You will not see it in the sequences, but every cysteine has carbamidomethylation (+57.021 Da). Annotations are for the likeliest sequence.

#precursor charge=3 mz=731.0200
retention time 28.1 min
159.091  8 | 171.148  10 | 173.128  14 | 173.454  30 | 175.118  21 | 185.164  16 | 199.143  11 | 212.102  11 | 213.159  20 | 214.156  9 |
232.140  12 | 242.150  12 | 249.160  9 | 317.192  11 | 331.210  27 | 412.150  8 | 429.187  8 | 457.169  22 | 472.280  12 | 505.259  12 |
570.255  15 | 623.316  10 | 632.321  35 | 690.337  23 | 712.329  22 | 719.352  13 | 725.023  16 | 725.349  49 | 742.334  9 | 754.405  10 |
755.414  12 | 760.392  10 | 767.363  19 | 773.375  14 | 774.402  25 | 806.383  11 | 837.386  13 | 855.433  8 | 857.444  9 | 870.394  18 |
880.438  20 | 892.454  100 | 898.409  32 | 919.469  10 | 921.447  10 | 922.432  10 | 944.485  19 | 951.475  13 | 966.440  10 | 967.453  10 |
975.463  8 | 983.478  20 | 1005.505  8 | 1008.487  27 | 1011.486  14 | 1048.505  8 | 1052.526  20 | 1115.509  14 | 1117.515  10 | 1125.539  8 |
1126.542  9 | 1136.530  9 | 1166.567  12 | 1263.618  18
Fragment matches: -
Interpretation: no confident match

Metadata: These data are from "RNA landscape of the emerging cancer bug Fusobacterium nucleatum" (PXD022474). The sample was prepared from Fusobacterium nucleatum subsp. nucleatum ATCC 23726. The sample: strain: ATCC 23726. Digestion was done with trypsin. Instrument used: Orbitrap Fusion. Fragmentation used: HCD.